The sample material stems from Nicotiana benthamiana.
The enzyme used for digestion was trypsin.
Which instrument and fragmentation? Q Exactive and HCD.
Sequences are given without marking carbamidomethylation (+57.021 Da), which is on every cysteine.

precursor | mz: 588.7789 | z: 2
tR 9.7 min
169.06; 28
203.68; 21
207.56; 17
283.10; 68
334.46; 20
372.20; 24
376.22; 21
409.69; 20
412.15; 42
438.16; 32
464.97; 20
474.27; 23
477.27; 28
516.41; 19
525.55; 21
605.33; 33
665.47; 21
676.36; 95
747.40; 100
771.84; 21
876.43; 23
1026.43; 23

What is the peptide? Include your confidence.
EGNEAAQTAASK, probability 99%

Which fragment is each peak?
169.06 (b2-18), 283.10 (b3-18), 376.22 (y4), 412.15 (b4-18), 477.27 (y5), 605.33 (y6), 676.36 (y7), 747.40 (y8), 876.43 (y9)

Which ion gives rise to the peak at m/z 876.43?
m/z 876.43 represents y9, namely the last 9 residues (EAAQTAASK), charge 1+.

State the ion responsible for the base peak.
m/z 747.40: y8, the last 8 residues (AAQTAASK), charge 1+.

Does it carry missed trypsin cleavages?
No, none.